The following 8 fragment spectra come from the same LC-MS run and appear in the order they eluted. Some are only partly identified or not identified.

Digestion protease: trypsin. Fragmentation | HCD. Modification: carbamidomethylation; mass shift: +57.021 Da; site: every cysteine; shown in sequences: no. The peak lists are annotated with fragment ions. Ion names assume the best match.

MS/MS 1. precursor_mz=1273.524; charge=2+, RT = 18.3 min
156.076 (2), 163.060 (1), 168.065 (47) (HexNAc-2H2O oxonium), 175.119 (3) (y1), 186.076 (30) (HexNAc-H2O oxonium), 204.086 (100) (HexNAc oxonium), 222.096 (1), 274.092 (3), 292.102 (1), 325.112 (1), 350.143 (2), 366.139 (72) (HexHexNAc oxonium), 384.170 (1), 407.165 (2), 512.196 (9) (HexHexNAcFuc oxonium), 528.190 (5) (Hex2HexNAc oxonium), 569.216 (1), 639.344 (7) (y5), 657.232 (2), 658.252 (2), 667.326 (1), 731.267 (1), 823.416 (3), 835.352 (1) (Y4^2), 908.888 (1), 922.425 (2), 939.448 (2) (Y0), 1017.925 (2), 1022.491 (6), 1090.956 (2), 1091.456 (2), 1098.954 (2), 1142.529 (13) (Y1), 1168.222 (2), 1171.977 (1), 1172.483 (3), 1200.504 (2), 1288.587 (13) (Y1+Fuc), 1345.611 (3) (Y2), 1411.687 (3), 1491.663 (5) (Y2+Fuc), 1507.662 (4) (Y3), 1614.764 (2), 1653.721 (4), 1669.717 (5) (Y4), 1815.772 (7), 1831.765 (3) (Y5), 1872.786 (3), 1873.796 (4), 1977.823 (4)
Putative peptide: ANDTSYIR carrying about 1607 Da of N-glycan of unsettled composition - 90%
Measured neutral mass: 2545.033 Da

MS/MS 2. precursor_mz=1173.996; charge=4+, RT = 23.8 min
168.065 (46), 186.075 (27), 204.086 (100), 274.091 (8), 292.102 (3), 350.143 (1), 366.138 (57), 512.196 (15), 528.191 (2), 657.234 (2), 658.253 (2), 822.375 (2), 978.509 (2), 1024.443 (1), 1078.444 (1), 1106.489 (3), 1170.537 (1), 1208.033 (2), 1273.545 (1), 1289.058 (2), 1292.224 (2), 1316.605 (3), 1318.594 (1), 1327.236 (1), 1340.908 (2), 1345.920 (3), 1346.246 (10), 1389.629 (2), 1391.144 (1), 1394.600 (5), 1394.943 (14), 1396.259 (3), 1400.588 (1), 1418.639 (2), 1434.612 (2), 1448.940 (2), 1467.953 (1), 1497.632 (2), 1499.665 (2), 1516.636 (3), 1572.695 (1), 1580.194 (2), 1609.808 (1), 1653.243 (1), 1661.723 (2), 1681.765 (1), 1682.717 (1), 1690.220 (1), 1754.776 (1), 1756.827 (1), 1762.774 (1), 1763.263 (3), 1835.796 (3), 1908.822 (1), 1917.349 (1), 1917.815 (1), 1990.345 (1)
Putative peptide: no peptide assigned
Measured neutral mass: 4691.955 Da

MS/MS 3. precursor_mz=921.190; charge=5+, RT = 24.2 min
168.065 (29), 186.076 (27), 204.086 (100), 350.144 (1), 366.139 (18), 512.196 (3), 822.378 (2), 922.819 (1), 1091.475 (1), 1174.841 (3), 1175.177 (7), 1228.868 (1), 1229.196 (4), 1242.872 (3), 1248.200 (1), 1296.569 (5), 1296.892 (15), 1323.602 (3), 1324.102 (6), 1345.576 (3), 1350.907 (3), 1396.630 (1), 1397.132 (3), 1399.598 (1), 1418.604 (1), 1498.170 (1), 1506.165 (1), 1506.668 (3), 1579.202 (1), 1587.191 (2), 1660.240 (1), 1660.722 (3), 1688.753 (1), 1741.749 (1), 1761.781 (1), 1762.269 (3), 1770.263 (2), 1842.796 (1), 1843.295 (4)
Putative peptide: no confident match
Measured neutral mass: 4600.914 Da

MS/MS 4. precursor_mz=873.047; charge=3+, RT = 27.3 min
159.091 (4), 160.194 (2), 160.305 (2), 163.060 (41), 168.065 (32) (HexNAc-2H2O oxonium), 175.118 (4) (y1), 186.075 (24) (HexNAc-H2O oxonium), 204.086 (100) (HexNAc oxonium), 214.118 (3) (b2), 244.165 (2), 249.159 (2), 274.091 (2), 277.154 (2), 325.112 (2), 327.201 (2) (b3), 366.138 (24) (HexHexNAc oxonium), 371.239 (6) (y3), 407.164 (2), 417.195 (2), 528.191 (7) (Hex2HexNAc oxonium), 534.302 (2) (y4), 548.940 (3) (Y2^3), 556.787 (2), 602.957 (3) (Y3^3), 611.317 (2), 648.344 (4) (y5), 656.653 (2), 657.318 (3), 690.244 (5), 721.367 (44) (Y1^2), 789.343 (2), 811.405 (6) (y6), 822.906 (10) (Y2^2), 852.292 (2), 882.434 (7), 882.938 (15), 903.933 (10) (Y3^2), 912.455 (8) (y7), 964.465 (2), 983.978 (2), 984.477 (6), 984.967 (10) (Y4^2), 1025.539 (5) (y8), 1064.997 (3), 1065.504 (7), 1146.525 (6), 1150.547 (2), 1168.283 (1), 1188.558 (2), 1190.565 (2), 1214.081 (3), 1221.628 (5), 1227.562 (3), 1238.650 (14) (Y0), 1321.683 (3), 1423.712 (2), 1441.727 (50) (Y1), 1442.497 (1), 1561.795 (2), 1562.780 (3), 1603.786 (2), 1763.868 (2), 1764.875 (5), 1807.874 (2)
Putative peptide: VN[Glycan:HexNAc2Hex6]ITYNYPVR - 90%
Modifications: an N-glycan of composition HexNAc2Hex6 on N2
Calculated mass: 2616.1212 Da
Matched intensity: 69%
Bonds covered: 7 of 9
Measured neutral mass: 2616.119 Da

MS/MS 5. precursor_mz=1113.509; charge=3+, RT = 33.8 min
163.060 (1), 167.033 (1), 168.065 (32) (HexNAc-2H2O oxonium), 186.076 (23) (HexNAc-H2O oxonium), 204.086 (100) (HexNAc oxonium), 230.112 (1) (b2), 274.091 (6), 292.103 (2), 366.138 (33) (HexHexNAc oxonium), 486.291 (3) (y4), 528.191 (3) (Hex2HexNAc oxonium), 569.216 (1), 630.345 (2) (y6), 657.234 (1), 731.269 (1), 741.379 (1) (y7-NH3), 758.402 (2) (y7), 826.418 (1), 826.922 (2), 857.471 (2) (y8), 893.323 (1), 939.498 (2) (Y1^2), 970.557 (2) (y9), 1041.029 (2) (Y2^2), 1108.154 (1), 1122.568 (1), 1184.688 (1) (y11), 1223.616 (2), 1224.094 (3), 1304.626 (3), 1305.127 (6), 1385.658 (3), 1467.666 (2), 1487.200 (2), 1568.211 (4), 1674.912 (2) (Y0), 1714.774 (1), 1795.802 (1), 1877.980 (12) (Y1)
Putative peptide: TQNFTLLVQGSPELK with an N-glycan of about 1664 Da, composition not settled - 90%
Measured neutral mass: 3337.505 Da

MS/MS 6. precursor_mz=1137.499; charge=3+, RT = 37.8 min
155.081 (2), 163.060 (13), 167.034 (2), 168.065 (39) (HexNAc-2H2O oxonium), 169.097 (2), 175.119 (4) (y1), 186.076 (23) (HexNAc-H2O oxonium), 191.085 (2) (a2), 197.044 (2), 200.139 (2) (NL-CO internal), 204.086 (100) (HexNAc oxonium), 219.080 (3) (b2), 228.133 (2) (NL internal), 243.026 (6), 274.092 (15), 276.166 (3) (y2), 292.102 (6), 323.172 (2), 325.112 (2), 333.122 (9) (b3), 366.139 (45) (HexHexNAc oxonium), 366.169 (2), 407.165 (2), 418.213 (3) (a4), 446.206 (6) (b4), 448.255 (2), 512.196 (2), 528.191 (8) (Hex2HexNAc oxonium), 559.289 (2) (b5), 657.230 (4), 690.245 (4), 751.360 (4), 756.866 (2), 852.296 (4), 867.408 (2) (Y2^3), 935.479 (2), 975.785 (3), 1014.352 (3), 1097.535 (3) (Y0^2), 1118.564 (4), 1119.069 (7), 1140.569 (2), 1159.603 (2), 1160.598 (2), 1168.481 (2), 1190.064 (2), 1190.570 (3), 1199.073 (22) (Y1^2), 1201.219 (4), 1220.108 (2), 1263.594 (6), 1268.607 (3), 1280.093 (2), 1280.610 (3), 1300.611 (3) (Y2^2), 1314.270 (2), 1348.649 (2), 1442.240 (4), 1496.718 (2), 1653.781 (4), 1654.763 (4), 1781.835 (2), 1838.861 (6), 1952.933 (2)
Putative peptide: SMNLIGQGTFSYYAISNATR carrying about 1216 Da of N-glycan of unsettled composition - 90%
Measured neutral mass: 3409.475 Da

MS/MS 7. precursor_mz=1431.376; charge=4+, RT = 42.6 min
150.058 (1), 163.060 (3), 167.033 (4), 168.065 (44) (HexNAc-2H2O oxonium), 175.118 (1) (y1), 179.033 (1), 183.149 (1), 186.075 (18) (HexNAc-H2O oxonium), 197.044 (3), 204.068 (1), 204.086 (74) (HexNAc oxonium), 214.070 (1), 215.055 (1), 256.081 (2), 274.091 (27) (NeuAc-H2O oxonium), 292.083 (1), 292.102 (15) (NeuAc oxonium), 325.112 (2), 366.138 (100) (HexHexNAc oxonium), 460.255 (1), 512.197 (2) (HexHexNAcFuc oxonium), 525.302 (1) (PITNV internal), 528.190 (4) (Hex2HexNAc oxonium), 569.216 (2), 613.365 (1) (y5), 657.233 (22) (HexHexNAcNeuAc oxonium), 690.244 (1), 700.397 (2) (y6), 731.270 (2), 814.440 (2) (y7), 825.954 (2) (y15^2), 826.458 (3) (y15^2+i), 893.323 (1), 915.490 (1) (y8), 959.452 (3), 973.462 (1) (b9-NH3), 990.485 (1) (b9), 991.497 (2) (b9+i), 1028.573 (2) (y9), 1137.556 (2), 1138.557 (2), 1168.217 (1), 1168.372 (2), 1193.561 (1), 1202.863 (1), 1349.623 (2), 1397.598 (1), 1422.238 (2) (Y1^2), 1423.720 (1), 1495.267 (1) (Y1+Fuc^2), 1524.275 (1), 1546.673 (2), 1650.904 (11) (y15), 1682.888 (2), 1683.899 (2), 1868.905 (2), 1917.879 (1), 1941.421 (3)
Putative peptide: SN[Glycan:HexNAc6Hex7Fuc1NeuAc2]YTPITNVPPEVTVLTNSPVELR with an M+1 precursor - 90%
Modifications: an N-glycan of composition HexNAc6Hex7Fuc1NeuAc2 on N2
Calculated mass: 5720.4754 Da
Matched intensity: 86%
Bonds covered: 7 of 23
Measured neutral mass: 5721.475 Da (M+1 peak)

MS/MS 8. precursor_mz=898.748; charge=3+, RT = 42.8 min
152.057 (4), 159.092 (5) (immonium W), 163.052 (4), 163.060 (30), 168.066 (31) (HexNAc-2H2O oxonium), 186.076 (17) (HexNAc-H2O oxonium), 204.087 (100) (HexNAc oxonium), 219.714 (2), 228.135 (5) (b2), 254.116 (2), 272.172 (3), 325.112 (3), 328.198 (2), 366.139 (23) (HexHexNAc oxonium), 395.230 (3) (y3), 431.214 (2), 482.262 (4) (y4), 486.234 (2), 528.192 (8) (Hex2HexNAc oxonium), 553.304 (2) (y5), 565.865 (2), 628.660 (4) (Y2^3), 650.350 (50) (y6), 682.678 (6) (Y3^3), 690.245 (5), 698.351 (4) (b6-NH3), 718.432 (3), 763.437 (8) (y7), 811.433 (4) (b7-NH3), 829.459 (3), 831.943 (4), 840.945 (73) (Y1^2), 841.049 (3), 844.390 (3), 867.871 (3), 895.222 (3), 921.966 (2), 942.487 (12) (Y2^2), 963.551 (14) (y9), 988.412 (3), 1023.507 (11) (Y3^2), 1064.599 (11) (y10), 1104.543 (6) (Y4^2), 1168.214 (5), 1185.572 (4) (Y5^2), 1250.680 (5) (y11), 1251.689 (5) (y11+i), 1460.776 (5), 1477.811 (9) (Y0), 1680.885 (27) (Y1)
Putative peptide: LN[Glycan:HexNAc2Hex5]WTSLLPASFTK - 90%
Modifications: an N-glycan of composition HexNAc2Hex5 on N2
Calculated mass: 2693.2205 Da
Matched intensity: 82%
Bonds covered: 8 of 12
Measured neutral mass: 2693.222 Da